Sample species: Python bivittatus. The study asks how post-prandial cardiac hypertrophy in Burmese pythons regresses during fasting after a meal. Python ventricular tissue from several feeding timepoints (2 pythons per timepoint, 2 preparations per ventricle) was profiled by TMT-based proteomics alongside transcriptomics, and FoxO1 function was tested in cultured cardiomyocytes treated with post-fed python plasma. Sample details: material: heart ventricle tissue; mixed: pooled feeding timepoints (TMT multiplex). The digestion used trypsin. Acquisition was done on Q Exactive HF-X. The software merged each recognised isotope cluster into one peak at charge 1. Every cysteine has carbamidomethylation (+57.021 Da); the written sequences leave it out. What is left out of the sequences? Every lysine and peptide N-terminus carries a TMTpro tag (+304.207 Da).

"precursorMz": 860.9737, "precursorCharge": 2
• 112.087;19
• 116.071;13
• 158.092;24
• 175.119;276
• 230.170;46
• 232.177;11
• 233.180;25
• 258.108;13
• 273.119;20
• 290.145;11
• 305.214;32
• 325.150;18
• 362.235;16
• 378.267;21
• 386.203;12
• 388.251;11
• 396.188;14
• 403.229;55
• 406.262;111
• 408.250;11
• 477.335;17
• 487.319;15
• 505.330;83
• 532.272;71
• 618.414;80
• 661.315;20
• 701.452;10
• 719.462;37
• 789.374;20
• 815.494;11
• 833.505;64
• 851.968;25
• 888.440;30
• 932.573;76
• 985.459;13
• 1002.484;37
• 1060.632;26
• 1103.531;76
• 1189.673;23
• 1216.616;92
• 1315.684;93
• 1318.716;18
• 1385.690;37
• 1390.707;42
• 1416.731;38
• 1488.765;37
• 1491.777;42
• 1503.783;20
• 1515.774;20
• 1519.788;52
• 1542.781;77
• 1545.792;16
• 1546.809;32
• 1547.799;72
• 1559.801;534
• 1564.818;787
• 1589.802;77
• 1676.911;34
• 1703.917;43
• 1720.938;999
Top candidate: TVLTNVQEELDR
Confidence: 0.99
PTMs: only the fixed ones
Monoisotopic mass: 1719.9328 Da
Error: +0.0 ppm
Intensity explained: 54%
Protein's organism: Python bivittatus
Residues whose order the peaks leave open: none
Fragment matches: 175.119 (y1), 290.145 (y2), 403.229 (y3), 532.272 (y4), 661.315 (y5), 789.374 (y6), 888.440 (y7), 1002.484 (y8), 1103.531 (y9), 1216.616 (y10), 1315.684 (y11), 406.262 (b1), 505.330 (b2), 618.414 (b3), 719.462 (b4), 833.505 (b5), 932.573 (b6), 1060.632 (b7), 1189.673 (b8), 1318.716 (b9), 158.092 (y1-NH3), 273.119 (y2-NH3), 386.203 (y3-NH3), 985.459 (y8-NH3), 487.319 (b2-H2O), 701.452 (b4-H2O), 815.494 (b5-H2O), 378.267 (a1), 477.335 (a2), 851.968 (prec-H2O++), 1720.938 (prec), 112.087 (imm(R-NH3)), 305.214 (cleaved tag)